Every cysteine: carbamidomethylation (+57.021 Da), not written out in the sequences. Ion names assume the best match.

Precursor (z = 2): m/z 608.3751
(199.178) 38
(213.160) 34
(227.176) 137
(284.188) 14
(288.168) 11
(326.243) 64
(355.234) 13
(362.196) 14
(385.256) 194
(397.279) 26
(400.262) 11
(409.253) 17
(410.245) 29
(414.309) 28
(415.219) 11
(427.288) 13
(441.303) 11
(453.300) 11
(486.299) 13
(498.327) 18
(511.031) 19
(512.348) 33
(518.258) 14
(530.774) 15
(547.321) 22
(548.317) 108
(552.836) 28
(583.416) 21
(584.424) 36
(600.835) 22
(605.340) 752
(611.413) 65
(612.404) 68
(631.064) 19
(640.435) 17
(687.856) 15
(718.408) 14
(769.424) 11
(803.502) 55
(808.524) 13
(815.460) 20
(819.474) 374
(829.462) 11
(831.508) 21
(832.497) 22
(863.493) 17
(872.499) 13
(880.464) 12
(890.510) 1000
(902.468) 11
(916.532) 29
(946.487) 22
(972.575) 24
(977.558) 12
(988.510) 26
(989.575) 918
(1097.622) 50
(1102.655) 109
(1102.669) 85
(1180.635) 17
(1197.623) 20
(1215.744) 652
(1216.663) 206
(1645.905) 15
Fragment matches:
385.256,y3+ +PLR
548.317,y4+ +Y
605.340,y5+ +G
819.474,y6+ +K(hib)
410.245,y6++
890.510,y7+ +A
989.575,y8+ +V
1102.669,y9+ +L
227.176,b2+ +IL
326.243,b3+ +V
397.279,b4+ +A
611.413,b5+ +K(hib)
831.508,b7+ +GY
199.178,a2+
583.416,a5+
803.502,a7+
1215.744,parent+
213.160,LV internal
498.327,LVAK(hib) internal
Potential peptides:
1. ILVAK(hib)GYPLR 90%
PTMs: hydroxyisobutyrylation on K5
Molecular formula: C58H98N14O14
Mass error: -2.5 ppm
Intensity explained: 80%
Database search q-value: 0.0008
Species: Mus musculus
Neutral mass: 1214.736 Da

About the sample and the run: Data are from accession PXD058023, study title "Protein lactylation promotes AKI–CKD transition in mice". Organism: Mus musculus. Experimental condition: material: kidney. Digestion: trypsin. The instrument was timsTOF Pro. The peak lists were processed by MaxQuant, which moves fragments of known charge to their 1+ m/z.